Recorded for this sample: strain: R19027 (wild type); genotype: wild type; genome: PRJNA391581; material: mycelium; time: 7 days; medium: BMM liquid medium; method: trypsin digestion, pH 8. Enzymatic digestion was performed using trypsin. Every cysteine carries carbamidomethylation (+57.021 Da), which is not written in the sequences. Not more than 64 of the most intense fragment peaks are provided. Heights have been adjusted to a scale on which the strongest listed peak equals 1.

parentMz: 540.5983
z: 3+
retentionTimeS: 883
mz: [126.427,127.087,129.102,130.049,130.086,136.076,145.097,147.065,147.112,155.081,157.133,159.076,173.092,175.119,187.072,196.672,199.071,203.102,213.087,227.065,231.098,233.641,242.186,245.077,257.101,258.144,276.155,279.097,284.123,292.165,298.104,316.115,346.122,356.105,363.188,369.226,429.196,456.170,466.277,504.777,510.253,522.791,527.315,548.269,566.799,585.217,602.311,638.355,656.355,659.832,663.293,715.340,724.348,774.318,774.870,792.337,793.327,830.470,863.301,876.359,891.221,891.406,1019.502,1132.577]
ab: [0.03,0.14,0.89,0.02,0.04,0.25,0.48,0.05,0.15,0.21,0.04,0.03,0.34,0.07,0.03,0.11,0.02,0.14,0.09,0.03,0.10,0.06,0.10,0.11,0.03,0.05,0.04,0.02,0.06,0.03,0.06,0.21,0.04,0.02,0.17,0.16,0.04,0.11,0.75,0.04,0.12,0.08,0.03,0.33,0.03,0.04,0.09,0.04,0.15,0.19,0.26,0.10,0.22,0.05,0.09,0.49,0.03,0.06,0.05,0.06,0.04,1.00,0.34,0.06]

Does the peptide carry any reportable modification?
No modifications to list.

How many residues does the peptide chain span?
15 residues.

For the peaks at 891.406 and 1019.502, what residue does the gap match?
It works out to 128.096, which fits lysine (K) (residue mass 128.095).

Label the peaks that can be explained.
129.102 y_1-18, 130.086 y_1-17, 145.097 a_2, 147.112 y_1, 155.081 b_2-18, 159.076 internal DA-28, 173.092 b_2, 187.072 internal DA, 203.102 internal TE-28, 213.087 internal TE-18, 227.065 internal ED-18, 231.098 internal TE, 242.186 internal LK, 245.077 internal ED, 258.144 y_2-18, 276.155 y_2, 284.123 b_3-18, 298.104 internal EDA-18, 316.115 internal EDA, 346.122 internal TED, 363.188 y_3, 429.196 internal EDAL, 510.253 y_9^2, 548.269 y_5, 566.799 y_10^2, 602.311 y_11^2, 659.832 y_12^2, 663.293 y_6, 715.340 y_13-18^2, 724.348 y_13^2, 774.318 y_7-18, 774.870 y_14^2, 792.337 y_7, 891.406 y_8, 1019.502 y_9, 1132.577 y_10

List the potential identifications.
ATEDALKVEDGQSEK
Chance of being right: 99%